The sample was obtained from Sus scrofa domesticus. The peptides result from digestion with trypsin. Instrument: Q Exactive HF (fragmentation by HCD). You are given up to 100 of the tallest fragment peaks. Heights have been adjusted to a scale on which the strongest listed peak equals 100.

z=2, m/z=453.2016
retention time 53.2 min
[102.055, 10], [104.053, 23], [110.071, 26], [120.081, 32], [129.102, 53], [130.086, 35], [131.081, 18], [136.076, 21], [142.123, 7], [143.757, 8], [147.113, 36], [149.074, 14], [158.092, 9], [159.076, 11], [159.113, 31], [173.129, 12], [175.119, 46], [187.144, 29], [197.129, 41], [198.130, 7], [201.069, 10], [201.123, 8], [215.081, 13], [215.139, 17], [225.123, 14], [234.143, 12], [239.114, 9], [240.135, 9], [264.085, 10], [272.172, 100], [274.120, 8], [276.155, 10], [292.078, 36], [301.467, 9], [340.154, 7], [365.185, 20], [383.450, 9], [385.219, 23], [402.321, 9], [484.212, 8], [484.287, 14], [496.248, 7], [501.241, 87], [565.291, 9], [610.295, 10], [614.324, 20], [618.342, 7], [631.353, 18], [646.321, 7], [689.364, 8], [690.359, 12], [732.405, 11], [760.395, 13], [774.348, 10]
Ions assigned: 175.119 is y1 +R, 501.241 is y5, 614.324 is y6 +I, 774.348 is y7 +C(cam), 292.078 is b2 +MC(cam), 158.092 is y1-NH3, 264.085 is a2, 104.053 is imm M
First choice: MC(cam)IPGGDR [95%]
Theoretical neutral mass: 904.3895 Da
Bond coverage: 4 of 7
Protein match: Testin (TES, Q2QLE3)
Residues: 206-213
Species: Sus scrofa
Stretches of unproven order: P4-D7